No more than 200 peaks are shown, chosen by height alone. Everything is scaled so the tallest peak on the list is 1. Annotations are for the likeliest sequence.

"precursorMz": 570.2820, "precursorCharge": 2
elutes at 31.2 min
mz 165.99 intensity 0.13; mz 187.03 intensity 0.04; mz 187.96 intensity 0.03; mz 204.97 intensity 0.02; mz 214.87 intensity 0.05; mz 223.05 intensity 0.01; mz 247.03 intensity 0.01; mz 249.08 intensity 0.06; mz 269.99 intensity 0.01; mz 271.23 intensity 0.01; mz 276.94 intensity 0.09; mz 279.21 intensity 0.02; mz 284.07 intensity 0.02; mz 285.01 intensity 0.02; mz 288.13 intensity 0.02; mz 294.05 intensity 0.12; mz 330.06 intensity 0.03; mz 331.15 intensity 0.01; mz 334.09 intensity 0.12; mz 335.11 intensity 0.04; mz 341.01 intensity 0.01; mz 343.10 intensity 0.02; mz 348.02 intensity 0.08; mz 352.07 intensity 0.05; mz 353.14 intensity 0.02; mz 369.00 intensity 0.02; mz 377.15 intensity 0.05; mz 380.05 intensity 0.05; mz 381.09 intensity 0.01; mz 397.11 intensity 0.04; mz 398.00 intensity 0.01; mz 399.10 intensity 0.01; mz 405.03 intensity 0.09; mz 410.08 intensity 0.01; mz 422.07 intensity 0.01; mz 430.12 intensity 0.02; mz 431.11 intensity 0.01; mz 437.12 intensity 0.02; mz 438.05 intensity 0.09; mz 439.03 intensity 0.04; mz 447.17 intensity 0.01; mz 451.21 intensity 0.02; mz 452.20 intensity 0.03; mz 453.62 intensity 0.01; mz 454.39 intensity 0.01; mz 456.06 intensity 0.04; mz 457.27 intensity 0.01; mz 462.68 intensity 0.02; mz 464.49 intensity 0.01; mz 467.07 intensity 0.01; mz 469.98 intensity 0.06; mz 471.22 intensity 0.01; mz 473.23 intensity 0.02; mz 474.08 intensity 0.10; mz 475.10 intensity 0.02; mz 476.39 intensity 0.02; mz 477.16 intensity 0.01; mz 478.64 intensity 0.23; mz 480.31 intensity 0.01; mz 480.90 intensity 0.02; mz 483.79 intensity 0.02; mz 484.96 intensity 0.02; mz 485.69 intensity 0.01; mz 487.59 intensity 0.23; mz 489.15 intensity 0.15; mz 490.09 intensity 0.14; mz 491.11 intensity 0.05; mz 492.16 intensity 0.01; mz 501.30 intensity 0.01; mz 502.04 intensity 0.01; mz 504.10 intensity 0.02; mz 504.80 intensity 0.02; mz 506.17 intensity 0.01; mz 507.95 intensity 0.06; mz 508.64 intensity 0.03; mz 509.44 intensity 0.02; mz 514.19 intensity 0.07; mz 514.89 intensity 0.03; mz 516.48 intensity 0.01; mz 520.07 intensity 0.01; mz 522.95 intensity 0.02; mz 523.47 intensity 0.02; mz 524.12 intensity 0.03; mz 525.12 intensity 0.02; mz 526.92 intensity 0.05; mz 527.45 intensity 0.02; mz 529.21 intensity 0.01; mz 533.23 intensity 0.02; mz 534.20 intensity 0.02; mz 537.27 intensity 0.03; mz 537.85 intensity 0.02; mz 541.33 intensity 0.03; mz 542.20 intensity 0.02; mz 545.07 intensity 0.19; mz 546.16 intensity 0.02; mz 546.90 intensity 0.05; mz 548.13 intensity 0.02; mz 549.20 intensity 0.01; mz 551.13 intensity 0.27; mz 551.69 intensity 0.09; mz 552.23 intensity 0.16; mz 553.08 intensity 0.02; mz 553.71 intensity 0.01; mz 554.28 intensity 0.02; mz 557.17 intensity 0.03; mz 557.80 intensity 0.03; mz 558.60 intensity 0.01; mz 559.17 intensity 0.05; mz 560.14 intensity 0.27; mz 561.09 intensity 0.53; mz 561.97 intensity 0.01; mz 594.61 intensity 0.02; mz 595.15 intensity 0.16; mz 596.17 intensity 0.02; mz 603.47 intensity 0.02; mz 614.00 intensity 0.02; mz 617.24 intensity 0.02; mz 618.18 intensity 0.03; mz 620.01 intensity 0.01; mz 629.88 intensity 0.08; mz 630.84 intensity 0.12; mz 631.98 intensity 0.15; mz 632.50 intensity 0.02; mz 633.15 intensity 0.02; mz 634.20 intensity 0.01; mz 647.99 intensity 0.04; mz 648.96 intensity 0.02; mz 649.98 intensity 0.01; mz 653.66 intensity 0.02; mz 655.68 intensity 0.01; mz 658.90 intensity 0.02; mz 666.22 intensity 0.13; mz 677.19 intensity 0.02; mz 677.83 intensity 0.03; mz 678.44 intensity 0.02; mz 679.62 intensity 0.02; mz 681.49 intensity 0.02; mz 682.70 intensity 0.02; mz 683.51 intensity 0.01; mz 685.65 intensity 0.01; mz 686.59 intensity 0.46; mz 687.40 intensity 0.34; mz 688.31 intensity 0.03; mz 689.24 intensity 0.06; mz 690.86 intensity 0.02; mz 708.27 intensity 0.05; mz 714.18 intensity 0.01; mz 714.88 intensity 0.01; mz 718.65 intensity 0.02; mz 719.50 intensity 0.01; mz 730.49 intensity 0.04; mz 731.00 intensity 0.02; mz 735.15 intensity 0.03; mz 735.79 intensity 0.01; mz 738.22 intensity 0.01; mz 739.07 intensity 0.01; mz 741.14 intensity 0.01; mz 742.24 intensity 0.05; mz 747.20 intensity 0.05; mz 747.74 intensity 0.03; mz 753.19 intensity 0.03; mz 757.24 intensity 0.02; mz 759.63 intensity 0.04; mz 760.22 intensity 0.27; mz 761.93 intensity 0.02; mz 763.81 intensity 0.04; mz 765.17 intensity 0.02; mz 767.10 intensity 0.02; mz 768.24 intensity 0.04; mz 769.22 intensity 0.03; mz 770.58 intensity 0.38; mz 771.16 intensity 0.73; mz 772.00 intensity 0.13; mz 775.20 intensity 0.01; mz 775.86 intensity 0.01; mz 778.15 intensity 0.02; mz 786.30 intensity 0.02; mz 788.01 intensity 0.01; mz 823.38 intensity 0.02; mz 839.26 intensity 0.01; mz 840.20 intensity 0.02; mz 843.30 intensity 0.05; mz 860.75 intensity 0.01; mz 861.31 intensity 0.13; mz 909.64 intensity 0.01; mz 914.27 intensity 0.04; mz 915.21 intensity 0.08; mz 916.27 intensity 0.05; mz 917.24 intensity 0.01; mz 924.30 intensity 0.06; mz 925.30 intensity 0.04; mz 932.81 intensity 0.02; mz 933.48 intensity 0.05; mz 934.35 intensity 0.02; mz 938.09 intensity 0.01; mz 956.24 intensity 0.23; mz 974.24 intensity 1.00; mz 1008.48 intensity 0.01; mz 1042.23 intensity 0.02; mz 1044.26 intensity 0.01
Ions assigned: y1 +F at 165.99, y3 +TI at 380.05, y6 +SGA at 595.15, y7 +A at 666.22, b5 at 474.08, b6 +A at 545.07, b8 +SG at 689.24, b9 +A at 760.22, b10 +T at 861.31, b11 +I at 974.24, b5-H2O at 456.06, b9-H2O at 742.24, b10-H2O at 843.30, parent-H2O 2+ at 561.09, y3 M+1 at 381.09, b5 M+1 at 475.10, b6 M+1 at 546.16, y6 M+1 at 596.17
Leading candidate: TEGSVASGATIF (confidence 99%)
Formula: C49H78N12O19 | Error: -1.0 ppm | Matched intensity: 26% | Bonds covered: 6 of 11 | Species: Halobacterium salinarum | Observed mass: 1138.549 Da

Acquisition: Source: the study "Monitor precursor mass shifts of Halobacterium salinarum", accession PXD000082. Organisms in this study: Halobacterium salinarum and Homo sapiens. The sample: strain: NRC-1; material: gas vesicle-depleted cell lysate; medium: complex Halobacterium medium with trace metals (CM+). Enzymatic digestion was performed using trypsin. Spectra were recorded on LTQ Orbitrap using CID fragmentation. Fragments were measured at unit resolution, so match them within 0.5 m/z.